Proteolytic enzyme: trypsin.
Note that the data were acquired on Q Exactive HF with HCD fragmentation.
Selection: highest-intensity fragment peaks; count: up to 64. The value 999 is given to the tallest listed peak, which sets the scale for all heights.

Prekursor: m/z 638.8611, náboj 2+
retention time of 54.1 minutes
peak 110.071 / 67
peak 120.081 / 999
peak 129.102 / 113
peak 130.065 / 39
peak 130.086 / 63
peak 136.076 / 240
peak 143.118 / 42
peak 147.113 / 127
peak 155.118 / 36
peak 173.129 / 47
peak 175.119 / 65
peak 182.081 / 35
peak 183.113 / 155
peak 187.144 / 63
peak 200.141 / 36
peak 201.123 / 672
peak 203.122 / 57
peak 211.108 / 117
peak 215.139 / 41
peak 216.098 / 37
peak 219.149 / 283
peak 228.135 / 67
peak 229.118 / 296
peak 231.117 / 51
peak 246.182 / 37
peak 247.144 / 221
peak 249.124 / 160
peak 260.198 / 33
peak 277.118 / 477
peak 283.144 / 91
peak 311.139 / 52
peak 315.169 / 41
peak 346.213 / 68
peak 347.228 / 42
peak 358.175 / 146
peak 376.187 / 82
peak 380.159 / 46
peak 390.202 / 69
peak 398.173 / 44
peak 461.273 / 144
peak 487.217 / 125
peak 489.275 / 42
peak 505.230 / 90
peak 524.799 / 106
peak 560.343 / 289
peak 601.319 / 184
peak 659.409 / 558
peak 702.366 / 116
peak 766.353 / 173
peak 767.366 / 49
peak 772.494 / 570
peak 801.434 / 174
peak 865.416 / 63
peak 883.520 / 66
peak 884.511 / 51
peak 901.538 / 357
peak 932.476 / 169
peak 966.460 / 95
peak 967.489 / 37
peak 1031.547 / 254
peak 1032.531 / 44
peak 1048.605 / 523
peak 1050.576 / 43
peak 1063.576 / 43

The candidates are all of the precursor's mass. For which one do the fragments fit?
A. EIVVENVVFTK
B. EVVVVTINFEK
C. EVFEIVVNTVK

C, peptide EVFEIVVNTVK.

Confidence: 0.99
Ion assignments: imm. F = 120.08, y1-H2O = 129.10, y1-NH3 = 130.09, y1 = 147.11, a2 = 201.12, b2-H2O = 211.11, int(NT) = 216.10, int(VF-CO) = 219.15, b2 = 229.12, y2 = 246.18, int(VF) = 247.14, int(FE-CO) = 249.12, int(FE) = 277.12, int(VNT) = 315.17, y3 = 347.23, b3-H2O = 358.18, b3 = 376.19, int(FEI) = 390.20, y4 = 461.27, b4-H2O = 487.22, b4 = 505.23, y9^2 = 524.80, y5 = 560.34, y6 = 659.41, y7 = 772.49, y8-H2O = 883.52, y8-NH3 = 884.51, y8 = 901.54, b9 = 1031.55, y9 = 1048.61